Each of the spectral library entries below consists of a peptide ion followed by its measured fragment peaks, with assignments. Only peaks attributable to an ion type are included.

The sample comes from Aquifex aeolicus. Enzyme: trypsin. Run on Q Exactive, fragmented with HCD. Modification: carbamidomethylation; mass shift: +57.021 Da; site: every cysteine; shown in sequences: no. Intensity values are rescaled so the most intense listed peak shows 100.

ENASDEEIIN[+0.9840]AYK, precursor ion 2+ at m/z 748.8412
226.081 37 b_2-18
244.092 41 b_2
297.117 43 b_3-18
310.174 53 y_2
381.210 55 y_3
496.239 100 y_4
609.322 35 y_5
851.436 30 y_7
980.479 26 y_8
1095.511 27 y_9
1182.541 39 y_10
1183.546 43 y_10 isotope
1253.557 27 y_11
Estimated confidence: high

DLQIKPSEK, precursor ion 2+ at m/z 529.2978
157.096 14 internal PS-28
185.091 19 internal PS
201.123 100 a_2
229.118 26 b_2
258.145 13 y_2-18
357.177 31 b_3
406.238 18 y_7-18^2
406.731 32 y_7-17^2
415.241 8 y_7^2
442.227 9 y_4-18
460.239 55 y_4
471.783 12 y_8^2
588.337 31 y_5
701.419 42 y_6
811.463 8 y_7-18
812.459 22 y_7-17
829.479 19 y_7
911.479 7 b_8
Estimated confidence: high

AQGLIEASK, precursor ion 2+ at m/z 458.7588
172.107 5 a_2
173.092 7 internal EA-28
183.077 38 b_2-17
200.103 37 b_2
201.087 11 internal EA
216.135 4 y_2-18
229.130 8 a_3
234.144 12 y_2
243.134 8 internal IE
257.124 11 b_3
284.197 9 internal GLI
305.182 24 y_3
314.171 7 internal IEA
413.239 6 internal GLIE
414.235 18 y_8-18^2
416.214 9 y_4-18
434.224 26 y_4
547.309 22 y_5
660.392 5 y_6
717.414 100 y_7
828.444 22 y_8-17
Estimated confidence: high

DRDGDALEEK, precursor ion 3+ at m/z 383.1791
157.134 6 internal AL-28
185.130 5 internal AL
215.139 9 internal LE-28
243.133 6 internal LE
255.109 10 b_2-17
258.145 32 y_2-18
276.154 25 y_2
387.190 73 y_3-18
405.199 29 y_3
416.192 5 a_4
444.183 26 b_4
518.282 33 y_4
559.212 100 b_5
589.322 10 y_5
612.241 9 b_6-18
630.248 58 b_6
Estimated confidence: high

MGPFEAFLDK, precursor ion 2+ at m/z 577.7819
189.069 17 b_2
262.140 18 y_2
302.151 12 internal GPF
374.171 10 internal PFE
375.224 13 y_3
483.750 100 y_8^2
522.294 25 y_4
593.329 30 y_5
704.365 12 y_6-18
722.372 61 y_6
869.441 75 y_7
966.496 26 y_8
1023.514 41 y_9
Estimated confidence: high